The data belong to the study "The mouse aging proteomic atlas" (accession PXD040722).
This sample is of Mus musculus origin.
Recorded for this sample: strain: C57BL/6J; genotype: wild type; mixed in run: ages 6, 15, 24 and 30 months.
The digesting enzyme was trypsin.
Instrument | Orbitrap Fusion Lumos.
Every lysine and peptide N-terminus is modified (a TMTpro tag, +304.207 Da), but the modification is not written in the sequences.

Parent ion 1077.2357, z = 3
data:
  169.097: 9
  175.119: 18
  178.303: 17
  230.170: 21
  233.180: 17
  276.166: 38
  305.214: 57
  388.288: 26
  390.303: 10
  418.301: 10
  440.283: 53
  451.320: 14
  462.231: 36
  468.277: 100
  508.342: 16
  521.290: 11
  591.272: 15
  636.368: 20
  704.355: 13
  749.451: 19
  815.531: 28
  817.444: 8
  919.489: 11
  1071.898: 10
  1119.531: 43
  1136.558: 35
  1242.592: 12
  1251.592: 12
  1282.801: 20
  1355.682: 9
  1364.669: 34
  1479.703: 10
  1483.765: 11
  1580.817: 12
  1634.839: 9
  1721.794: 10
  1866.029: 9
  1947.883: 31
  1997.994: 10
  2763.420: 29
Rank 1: YPALTKPENQDIDW(diox)TLLEGETR (highly likely, 85%)
Calculated mass: 3228.6800 Da; Backbone bonds with an ion: 15 of 21; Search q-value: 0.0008; From protein: Plastin-3 (Pls3, Q99K51); Residues: 377-398; Organism: Mus musculus; Measured neutral mass: 3228.685 Da; Order taken from the database: P2-A3, T5-K6, P7-E8, N9-Q10, W14-T15, G19-E20
Ion assignments: 169.097: int(PA), 175.119: y1, 276.166: y2, 305.214: tag ion, 440.283: a1, 462.231: y4, 468.277: b1, 591.272: y5, 636.368: b3, 704.355: y6, 749.451: b4, 815.531: int(PALTK), 817.444: y7, 1119.531: y9-NH3, 1136.558: y9, 1251.592: y10, 1282.801: b6, 1364.669: y11, 1479.703: y12, 1721.794: y14, 1866.029: b11, 1947.883: y16